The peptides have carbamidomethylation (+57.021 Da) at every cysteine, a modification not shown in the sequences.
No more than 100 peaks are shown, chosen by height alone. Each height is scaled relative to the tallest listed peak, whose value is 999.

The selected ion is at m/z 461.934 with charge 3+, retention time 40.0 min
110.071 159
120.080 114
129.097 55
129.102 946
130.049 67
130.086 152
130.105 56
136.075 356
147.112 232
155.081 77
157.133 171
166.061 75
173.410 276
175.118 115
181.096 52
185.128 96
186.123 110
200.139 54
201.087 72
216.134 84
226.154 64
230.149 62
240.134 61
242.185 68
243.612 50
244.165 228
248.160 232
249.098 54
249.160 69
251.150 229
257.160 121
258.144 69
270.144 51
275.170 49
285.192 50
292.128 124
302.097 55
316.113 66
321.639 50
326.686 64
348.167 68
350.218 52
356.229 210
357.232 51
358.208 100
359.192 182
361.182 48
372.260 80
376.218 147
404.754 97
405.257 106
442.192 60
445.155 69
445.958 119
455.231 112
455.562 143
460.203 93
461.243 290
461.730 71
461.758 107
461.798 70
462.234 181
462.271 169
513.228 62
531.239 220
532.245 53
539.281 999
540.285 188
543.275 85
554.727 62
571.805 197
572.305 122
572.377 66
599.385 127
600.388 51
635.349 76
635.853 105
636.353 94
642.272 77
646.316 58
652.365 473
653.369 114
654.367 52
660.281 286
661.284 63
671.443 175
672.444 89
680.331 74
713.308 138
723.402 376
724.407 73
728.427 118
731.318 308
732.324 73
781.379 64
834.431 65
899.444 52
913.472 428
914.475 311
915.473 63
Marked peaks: 147.112: y1 | 244.165: y2 | 372.260: y3 | 599.385: y5 | 728.427: y6 | 571.805: y10^2 | 635.853: y11^2 | 242.185: b2 | 543.275: b5 | 899.444: b8 | 129.102: y1-H2O | 130.086: y1-NH3 | 226.154: y2-H2O | 130.105: y1-H2O isotope | 572.305: y10^2 isotope | 600.388: y5 isotope | 636.353: y11^2 isotope
Top candidate: LKN(deam)GELENIKPK
Probability: 0.70
Observed mass: 1382.780 Da

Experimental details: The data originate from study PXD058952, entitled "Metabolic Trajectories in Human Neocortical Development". The biological source of the sample is Homo sapiens. The proteins had been digested by trypsin. Spectra were recorded on Orbitrap Fusion using HCD fragmentation.